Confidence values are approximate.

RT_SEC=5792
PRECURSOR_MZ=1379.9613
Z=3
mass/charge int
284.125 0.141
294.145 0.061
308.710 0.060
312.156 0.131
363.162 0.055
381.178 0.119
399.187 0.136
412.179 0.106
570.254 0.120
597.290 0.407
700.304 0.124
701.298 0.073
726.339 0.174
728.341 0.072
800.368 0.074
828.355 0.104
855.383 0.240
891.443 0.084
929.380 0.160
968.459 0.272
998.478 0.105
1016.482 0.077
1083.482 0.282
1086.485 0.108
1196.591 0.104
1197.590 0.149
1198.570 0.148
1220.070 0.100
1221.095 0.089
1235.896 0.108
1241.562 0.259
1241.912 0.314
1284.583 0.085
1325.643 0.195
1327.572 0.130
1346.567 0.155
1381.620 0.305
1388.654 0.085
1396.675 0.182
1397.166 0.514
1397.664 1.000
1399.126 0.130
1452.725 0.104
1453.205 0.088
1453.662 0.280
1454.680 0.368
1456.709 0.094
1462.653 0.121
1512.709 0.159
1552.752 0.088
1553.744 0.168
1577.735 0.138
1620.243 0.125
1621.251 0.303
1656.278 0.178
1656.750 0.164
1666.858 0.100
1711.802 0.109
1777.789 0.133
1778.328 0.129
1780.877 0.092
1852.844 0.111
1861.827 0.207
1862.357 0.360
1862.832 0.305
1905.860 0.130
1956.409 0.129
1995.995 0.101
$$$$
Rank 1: EVTSPADQASETEPQEGEGSLGSAN[+0.9840]LVEQLDIEEPEHSK
Confidence in the match: 0.65
Next best: EVTSPADQASETEPQEGEGSLGSANLVEQ[+0.9840]LDIEEPEHSK (prob. 0.20)
Positional isomers that this scan does not fully resolve.
Taxon: Cricetulus griseus
Precursor neutral mass: 4136.862 Da
Fragment annotation, taking the likeliest candidate: 1397.66 y26++ isotope, 1397.17 y26++, 597.29 y5, 1083.48 y9, 1453.66 y12, 968.46 y8, 855.38 y7, 726.34 y6, 1197.59 y10 isotope, 284.13 int(PAD), 399.19 b4-H2O, 312.16 b3-H2O, 1327.57 b13-H2O, 1620.24 y30++, 700.30 b7, 570.25 int(PADQAS), 1852.84 y35-NH3++, 412.18 int(PADQ), 998.48 y18++, 1196.59 y10, 1220.07 y23++, 1780.88 y15, 1552.75 y13, 1284.58 y24++, 1388.65 y26-NH3++

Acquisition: Organism(s): Cricetulus griseus. Experimental condition: strain: CHO-K1 (monoclonal antibody producing); material: cells; medium: SFM-II; treatment: temperature shift to 31 °C. Protein cleavage by trypsin. How were the spectra acquired? On Orbitrap Eclipse, using HCD.